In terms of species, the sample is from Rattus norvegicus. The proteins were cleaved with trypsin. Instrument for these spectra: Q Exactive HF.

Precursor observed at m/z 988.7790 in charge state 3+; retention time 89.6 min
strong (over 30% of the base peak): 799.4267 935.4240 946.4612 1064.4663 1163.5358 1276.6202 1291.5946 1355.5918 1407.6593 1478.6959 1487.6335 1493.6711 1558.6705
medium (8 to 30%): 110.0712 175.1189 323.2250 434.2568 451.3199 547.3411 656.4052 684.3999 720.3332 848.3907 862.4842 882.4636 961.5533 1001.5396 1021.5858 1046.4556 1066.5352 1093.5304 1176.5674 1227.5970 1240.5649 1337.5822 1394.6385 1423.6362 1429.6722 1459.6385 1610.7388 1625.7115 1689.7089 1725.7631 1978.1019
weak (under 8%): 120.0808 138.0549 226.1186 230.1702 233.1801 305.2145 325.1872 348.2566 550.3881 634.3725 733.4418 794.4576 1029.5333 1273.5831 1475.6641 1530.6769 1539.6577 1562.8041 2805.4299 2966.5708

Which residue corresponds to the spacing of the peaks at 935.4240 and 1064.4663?
Here the gap is 129.0423, a match for glutamate (E) with its residue mass of 129.0426.

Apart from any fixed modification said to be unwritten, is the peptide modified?
Yes, report a TMTpro tag on the N-terminus, oxidation on M5 and oxidation on M7.

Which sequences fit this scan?
1. [TMTpro]-ELHDM[Oxidation]FM[Oxidation]DMAMLVESQGEMIDR 99%

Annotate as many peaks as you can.
110.0712 → imm(H)
120.0808 → imm(F)
175.1189 → y1
305.2145 → tag ion
434.2568 → b1
547.3411 → b2
656.4052 → a3
684.3999 → b3
720.3332 → y6
799.4267 → b4
848.3907 → y7
882.4636 → b5-CH4SO
935.4240 → y8
946.4612 → b5
1029.5333 → b6-CH4SO
1046.4556 → y9-H2O
1064.4663 → y9
1093.5304 → b6
1163.5358 → y10
1176.5674 → b7-CH4SO
1240.5649 → b7
1276.6202 → y11
1291.5946 → b8-CH4SO
1337.5822 → b8-H2O
1355.5918 → b8
1407.6593 → y12
1478.6959 → y13
1493.6711 → b10-CH4SO
1539.6577 → b10-H2O

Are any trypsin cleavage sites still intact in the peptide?
Missed sites: 0.